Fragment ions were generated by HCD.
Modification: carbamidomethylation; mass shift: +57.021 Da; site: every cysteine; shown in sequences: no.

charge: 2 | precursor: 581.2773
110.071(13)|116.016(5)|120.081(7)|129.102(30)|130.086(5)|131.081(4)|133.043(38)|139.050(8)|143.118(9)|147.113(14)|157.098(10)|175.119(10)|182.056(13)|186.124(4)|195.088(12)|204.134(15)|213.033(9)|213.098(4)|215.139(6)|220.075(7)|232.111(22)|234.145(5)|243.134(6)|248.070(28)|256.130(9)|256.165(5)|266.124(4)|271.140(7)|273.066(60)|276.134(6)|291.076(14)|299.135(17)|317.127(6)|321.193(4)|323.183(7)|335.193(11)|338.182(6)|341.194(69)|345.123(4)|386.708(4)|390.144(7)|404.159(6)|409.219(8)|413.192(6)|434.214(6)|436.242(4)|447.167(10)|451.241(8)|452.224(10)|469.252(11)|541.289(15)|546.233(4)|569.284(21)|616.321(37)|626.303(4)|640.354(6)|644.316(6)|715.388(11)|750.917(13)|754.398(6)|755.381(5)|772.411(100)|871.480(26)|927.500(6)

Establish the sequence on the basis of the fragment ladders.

The precursor m/z of 581.2773 at charge 2+ translates to a neutral mass of 1160.540 Da.

The y ions, taken from the C-terminus, build up from water plus a proton (19.018):
y1 147.113: +128.095 = K
y2 204.134: +57.021 = G
y3 341.194: +137.060 = H
y4 469.252: +128.058 = Q
y5 616.321: +147.069 = F
y6 715.388: +99.067 = V
y7 772.411: +57.023 = G
y8 871.480: +99.069 = V
What remains between the final y ion and the whole peptide (MH+)? 290.07 = a gap of unknown composition

b series from the N-terminal end, starting value H+ (1.007):
b? 291.076: +290.069 = a gap of unknown composition
b? 390.144: +99.068 = V
b? 447.167: +57.023 = G
b? 546.233: +99.066 = V

From these steps alone: [290.069 Da]VGVFQHGK.

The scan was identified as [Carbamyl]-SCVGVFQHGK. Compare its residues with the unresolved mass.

Gap 290.069 -> [Carbamyl]-SC[Carbamidomethyl] (290.068)
Its calculated mass is 1160.540 Da, and the precursor gives 1160.540.

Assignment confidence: 99%
Fragment assignments: 147.113 is y_1 | 204.134 is y_2 | 341.194 is y_3 | 469.252 is y_4 | 616.321 is y_5 | 715.388 is y_6 | 772.411 is y_7 | 386.708 is y_7^2 | 871.480 is y_8 | 436.242 is y_8^2 | 291.076 is b_2 | 390.144 is b_3 | 447.167 is b_4 | 546.233 is b_5 | 129.102 is y_1-H2O | 130.086 is y_1-NH3 | 186.124 is y_2-H2O | 323.183 is y_3-H2O | 451.241 is y_4-H2O | 452.224 is y_4-NH3 | 755.381 is y_7-NH3 | 273.066 is b_2-H2O | 157.098 is internal-VG | 195.088 is internal-HG | 256.165 is internal-VGV | 266.124 is internal-QH | 276.134 is internal-FQ | 317.127 is internal-CVG | 413.192 is internal-FQH | 110.071 is imm. H | 120.081 is imm. F | 133.043 is imm. C(cam)